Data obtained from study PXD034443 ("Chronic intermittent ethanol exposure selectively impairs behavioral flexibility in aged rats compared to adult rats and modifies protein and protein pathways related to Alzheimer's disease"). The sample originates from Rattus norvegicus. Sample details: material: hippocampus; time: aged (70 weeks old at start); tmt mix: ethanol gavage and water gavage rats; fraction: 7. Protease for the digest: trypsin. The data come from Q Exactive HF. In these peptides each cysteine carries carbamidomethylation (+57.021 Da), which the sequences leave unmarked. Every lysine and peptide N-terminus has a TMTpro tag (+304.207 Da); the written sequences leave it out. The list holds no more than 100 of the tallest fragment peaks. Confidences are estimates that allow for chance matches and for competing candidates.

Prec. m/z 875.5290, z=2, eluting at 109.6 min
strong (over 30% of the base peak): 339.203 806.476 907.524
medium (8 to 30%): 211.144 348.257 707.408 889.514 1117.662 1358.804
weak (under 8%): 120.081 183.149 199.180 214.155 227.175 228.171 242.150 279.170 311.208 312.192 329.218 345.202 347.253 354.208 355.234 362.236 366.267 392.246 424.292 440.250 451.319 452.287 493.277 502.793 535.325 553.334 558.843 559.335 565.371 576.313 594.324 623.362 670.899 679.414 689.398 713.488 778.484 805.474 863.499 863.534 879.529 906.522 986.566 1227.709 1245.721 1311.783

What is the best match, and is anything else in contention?
1. GMTLVTPLQLLLF (99%)

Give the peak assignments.
907.52 (b(6)); 806.48 (b(5)); 339.20 (internal PLQ); 889.51 (b(6)-H2O); 707.41 (b(4)); 1358.80 (b(10)); 211.14 (internal PL); 1117.66 (b(8)); 594.32 (b(3)); 440.25 (internal TPLQ); 986.57 (b(7)-H2O); 183.15 (internal PL-CO); 452.29 (internal PLQL); 1245.72 (b(9)); 1227.71 (b(9)-H2O); 199.18 (internal LL-CO); 242.15 (internal LQ); 227.18 (internal LL); 493.28 (b(2)); 778.48 (a(5)); 679.41 (a(4)); 312.19 (internal TPL); 279.17 (y(2)); 214.16 (internal LQ-CO); 355.23 (internal LQL); 689.40 (b(4)-H2O); 879.53 (a(6)); 120.08 (immonium F); 565.37 (internal PLQLL); 362.24 (b(1)); 576.31 (b(3)-H2O)

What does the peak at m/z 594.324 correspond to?
Peak m/z 594.324 -> b(3): the first 3 residues (GMT), charge 1+.

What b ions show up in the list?
b1, b2, b3, b4, b5, b6, b8, b9 and b10.

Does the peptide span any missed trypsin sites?
The peptide contains none.

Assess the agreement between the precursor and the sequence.
Theory gives m/z 875.5290; the error is then 0.0 ppm.